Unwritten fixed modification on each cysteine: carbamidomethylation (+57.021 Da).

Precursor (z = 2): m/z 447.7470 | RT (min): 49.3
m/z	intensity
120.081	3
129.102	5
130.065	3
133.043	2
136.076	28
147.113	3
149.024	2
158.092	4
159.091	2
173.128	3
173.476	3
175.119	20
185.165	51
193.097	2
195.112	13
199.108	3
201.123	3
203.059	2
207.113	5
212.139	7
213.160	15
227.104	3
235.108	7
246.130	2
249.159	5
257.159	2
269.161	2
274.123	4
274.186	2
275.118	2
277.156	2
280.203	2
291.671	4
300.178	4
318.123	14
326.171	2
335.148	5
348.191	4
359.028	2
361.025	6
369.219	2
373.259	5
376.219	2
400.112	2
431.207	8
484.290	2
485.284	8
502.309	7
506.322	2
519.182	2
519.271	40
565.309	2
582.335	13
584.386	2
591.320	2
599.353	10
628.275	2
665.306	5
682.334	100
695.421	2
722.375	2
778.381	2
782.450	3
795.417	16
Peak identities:
* 133.043 = immonium C(cam)
* 136.076 = immonium Y
* 158.092 = y1-NH3
* 175.119 = y1
* 185.165 = a2
* 207.113 = internal YA-CO
* 213.160 = b2
* 235.108 = internal YA
* 249.159 = internal LY-CO
* 274.123 = internal LC
* 277.156 = internal LY
* 318.123 = y2-NH3
* 335.148 = y2
* 348.191 = internal LYA
* 376.219 = b3
* 431.207 = y3-NH3
* 519.271 = y4
* 665.306 = y5-NH3
* 682.334 = y5
* 795.417 = y6
Likeliest peptide: VLYALCR (confident)
Calculated mass: 893.4793 Da | Error: +0.2 ppm | Explained intensity: 69% | Source protein: Peroxisomal membrane protein 4 (Pxmp4, Q9JJW0) | Residues: 134-140 | Order not fixed by the main ion series: A4-L5

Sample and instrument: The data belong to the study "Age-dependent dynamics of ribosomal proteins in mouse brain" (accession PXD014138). Origin (species): Mus musculus. Recorded for this sample: strain: CD-1 IGS. Proteolysis was carried out with trypsin. Note that the instrument was Orbitrap Fusion.